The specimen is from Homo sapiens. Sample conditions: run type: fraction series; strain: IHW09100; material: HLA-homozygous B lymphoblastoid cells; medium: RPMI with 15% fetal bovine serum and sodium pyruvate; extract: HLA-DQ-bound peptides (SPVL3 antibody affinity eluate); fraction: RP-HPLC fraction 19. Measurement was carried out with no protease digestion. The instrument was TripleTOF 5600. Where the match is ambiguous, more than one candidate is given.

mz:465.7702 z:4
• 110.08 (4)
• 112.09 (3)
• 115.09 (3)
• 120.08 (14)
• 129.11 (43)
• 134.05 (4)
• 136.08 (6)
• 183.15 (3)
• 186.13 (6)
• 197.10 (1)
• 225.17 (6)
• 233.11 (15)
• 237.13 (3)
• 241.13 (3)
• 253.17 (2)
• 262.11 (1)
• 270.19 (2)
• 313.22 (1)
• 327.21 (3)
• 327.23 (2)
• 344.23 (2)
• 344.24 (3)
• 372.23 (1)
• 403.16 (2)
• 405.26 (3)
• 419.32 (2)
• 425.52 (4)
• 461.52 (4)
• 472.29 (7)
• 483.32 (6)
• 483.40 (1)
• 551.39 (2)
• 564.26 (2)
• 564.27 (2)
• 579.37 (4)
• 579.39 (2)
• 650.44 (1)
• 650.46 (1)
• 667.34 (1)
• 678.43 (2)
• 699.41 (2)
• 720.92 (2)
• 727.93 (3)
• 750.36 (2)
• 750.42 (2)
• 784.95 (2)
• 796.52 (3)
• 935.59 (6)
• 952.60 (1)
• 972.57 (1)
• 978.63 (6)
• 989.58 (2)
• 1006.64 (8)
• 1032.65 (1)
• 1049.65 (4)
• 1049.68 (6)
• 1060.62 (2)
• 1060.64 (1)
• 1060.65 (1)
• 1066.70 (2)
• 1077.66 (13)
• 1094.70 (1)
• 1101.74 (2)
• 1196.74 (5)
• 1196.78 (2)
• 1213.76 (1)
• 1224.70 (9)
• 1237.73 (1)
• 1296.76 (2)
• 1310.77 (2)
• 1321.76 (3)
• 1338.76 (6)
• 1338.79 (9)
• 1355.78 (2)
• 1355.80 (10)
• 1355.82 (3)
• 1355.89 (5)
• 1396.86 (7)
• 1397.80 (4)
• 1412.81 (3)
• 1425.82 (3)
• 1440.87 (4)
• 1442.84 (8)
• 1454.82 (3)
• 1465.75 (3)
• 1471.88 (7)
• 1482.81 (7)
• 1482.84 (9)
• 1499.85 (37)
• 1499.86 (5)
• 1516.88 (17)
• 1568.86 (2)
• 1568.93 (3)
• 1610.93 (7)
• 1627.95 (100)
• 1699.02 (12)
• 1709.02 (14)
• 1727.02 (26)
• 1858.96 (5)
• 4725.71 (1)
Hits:
1. RIGRLVTRAAFNSGKVD [0.99]
Formula: C80H138N28O23
Precursor error: +1.5 ppm
Intensity explained: 54%
Cleavages seen: 10 of 16
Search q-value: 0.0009
Protein's organism: Homo sapiens
Neutral mass: 1859.052 Da
Annotated peaks: 134.05 y1 | 186.13 internal GK | 233.11 y2 | 253.17 b2-NH3 | 262.11 internal FN | 270.19 b2 | 327.21 b3 | 372.23 internal SGKV | 461.52 parent-NH3^4+ | 483.32 b4 | 579.37 b5-NH3 | 750.42 b14^2+ | 796.52 b7 | 935.59 b8-NH3 | 1006.64 b9-NH3 | 1066.70 a10 | 1077.66 b10-NH3 | 1094.70 b10 | 1338.79 b12-NH3 | 1355.80 b12 | 1425.82 b13-NH3 | 1442.84 b13 | 1471.88 a14 | 1482.84 b14-NH3 | 1499.85 b14 | 1610.93 b15-NH3 | 1627.95 b15 | 1699.02 a16 | 1709.02 b16-H2O | 1727.02 b16